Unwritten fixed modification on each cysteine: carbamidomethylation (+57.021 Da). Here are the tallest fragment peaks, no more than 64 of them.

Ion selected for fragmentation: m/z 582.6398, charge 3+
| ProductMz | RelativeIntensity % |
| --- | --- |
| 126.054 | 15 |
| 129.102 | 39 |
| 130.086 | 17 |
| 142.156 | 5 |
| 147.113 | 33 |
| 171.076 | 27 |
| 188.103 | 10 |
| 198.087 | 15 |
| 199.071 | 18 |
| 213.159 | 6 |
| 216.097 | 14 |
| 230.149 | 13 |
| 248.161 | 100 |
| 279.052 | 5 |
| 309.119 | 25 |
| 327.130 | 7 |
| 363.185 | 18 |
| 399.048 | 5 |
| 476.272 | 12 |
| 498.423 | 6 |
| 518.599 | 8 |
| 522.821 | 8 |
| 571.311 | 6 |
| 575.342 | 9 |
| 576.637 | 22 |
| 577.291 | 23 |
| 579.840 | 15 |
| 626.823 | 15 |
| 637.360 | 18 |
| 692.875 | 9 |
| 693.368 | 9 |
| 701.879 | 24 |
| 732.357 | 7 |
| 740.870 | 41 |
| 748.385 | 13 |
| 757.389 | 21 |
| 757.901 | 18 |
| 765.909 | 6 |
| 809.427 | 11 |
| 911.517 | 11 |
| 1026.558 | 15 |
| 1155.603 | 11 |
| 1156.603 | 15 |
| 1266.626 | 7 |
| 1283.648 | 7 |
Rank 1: QSQEDNLRSLVLDTK
Posterior probability: 0.99
Next best: none close
PTMs: none; Formula: C72H124N22O28; Calculated mass: 1744.8955 Da; Explained intensity: 72%; Bond coverage: 11 of 14; Species: Homo sapiens; Neutral mass: 1744.898 Da; Termini: one end was not made by the enzyme; Stretches of unproven order: L7-L10
Ions assigned:
  129.102 y1-H2O
  130.086 y1-NH3
  147.113 y1
  188.103 a2
  198.087 b2-H2O
  199.071 b2-NH3
  213.159 int(LV)
  216.097 b2
  230.149 y2-H2O
  248.161 y2
  327.130 b3-NH3
  363.185 y3
  476.272 y4
  522.821 y9 2+
  575.342 y5
  576.637 p-H2O 3+
  577.291 b10-H2O 2+
  579.840 y10 2+
  626.823 b11-H2O 2+
  637.360 y11 2+
  692.875 y12-H2O 2+
  693.368 y12-NH3 2+
  701.879 y12 2+
  740.870 b13-H2O 2+
  757.389 y13-NH3 2+
  765.909 y13 2+
  809.427 y14 2+

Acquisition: The sample analysed here came from Homo sapiens. Sample details: material: L-PRF conditioned medium; extract: conditioned medium, 3 kDa ultrafiltration. Cleaved with trypsin. Spectra were acquired by HCD fragmentation; the instrument was LTQ Orbitrap Elite.